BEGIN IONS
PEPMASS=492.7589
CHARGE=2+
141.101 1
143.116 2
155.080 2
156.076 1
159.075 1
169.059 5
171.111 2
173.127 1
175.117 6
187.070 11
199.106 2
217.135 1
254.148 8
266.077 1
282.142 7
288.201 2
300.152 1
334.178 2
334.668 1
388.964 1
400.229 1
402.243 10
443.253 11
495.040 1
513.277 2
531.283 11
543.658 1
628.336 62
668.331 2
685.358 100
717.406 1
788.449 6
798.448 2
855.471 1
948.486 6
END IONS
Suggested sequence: EGIGPENLR, very strong
Mods: none
Molecular formula: C41H69N13O15
Calculated mass: 983.5036 Da
Precursor mass error: -0.4 ppm
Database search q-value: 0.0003
Protein: Acetyl-CoA carboxylase 1 (ACACA, Q13085)
Residues: 1790-1798
Taxon: Homo sapiens
Observed mass: 983.503 Da
Marked peaks:
143.116,int GI-CO
155.080,int GP
159.075,a2
169.059,b2-H2O
171.111,int GI
175.117,y1
187.070,b2
282.142,b3-H2O
288.201,y2
300.152,b3
334.178,y6-H2O^2
334.668,y6-NH3^2
402.243,y3
513.277,y4-H2O
531.283,y4
628.336,y5
668.331,y6-NH3
685.358,y6
798.448,y7
855.471,y8

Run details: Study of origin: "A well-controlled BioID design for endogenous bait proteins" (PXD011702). The material is from Homo sapiens. Sample conditions: strain: HCT116; material: cells; treatment: doxorubicin and biotin; dose: doxorubicin 1 µM; biotin 50 µM; time: 24 h; medium: McCoy's 5A with dialyzed FBS; extract: streptavidin enrichment of biotinylated proteins. Digestion of the proteins employed trypsin. MS used: Q Exactive. Charge deconvolution was applied to those fragments whose charge was readable.